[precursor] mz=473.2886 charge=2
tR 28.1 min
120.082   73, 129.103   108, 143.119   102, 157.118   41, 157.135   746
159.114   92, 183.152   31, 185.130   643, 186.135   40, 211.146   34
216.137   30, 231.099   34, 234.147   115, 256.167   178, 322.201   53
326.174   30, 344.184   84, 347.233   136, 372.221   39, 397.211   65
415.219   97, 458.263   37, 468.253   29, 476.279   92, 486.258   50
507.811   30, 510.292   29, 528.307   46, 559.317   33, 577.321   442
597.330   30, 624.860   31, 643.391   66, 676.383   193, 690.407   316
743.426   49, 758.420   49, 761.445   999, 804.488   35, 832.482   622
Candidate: LAALTELSK
Estimated confidence: 0.99
Modified residues: none
Chemical formula: C42H76N10O14
Monoisotopic mass: 944.5542 Da
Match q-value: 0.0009
Source protein: Indolepyruvate oxidoreductase subunit IorA (iorA, A0A4P6HRN3)
Location: 520-528
Observed mass: 944.563 Da
Assigned peaks:
120.082   73 ?, 129.103   108 y1-H2O, 143.119   102 ?, 157.118   41 ?, 157.135   746 a2
159.114   92 ?, 183.152   31 ?, 185.130   643 b2, 186.135   40 b2 M+1, 211.146   34 ?
216.137   30 y2-H2O, 231.099   34 internal-TE, 234.147   115 y2, 256.167   178 b3, 322.201   53 ?
326.174   30 internal-LTE-H2O, 344.184   84 internal-LTE, 347.233   136 y3, 372.221   39 y7-H2O++, 397.211   65 ?
415.219   97 internal-ALTE, 458.263   37 y4-H2O, 468.253   29 ?, 476.279   92 y4, 486.258   50 ?
507.811   30 ?, 510.292   29 ?, 528.307   46 ?, 559.317   33 y5-H2O, 577.321   442 y5
597.330   30 ?, 624.860   31 ?, 643.391   66 ?, 676.383   193 ?, 690.407   316 y6
743.426   49 ?, 758.420   49 ?, 761.445   999 y7, 804.488   35 ?, 832.482   622 y8

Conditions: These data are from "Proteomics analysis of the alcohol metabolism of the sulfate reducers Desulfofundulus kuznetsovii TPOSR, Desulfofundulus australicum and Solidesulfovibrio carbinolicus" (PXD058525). Sample details: material: cells; genotype: wild type; treatment: electron donor: ethanol; dose: 20 mM; medium: sulfate basal medium with cobalt and vitamin B12; time: mid-exponential phase. Digestion enzyme: trypsin. The peptide ions were fragmented by HCD; the mass spectrometer was Orbitrap Exploris 480.